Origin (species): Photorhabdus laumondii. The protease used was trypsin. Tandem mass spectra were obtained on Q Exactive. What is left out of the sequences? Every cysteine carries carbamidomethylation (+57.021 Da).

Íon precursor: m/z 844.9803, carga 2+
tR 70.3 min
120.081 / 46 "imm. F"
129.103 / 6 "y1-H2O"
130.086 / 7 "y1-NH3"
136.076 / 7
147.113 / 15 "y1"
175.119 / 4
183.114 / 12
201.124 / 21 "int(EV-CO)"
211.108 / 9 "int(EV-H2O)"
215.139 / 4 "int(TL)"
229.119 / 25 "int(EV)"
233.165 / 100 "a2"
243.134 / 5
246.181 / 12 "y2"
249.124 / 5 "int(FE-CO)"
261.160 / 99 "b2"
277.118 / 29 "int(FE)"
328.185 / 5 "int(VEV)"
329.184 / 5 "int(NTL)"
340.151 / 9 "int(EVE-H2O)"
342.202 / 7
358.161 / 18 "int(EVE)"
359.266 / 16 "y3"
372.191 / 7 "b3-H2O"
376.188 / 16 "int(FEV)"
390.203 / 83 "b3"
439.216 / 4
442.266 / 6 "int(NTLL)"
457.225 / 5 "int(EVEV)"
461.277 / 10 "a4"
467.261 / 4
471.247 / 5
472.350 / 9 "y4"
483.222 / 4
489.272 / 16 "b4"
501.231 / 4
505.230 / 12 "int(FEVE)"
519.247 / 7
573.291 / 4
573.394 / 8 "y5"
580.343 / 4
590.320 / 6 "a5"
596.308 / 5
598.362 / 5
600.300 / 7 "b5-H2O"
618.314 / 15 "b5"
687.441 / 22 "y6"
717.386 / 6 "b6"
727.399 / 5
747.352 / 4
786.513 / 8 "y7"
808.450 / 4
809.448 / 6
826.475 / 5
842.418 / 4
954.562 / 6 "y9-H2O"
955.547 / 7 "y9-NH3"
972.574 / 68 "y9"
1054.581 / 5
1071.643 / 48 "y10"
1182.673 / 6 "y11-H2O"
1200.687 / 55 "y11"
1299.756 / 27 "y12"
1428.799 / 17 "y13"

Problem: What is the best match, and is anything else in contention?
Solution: LFEVEVEGVNTLLVK
Conf.: very strong, 99%

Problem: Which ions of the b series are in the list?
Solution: b2, b3, b4, b5 and b6.

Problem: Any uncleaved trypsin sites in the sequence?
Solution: Missed sites: 0.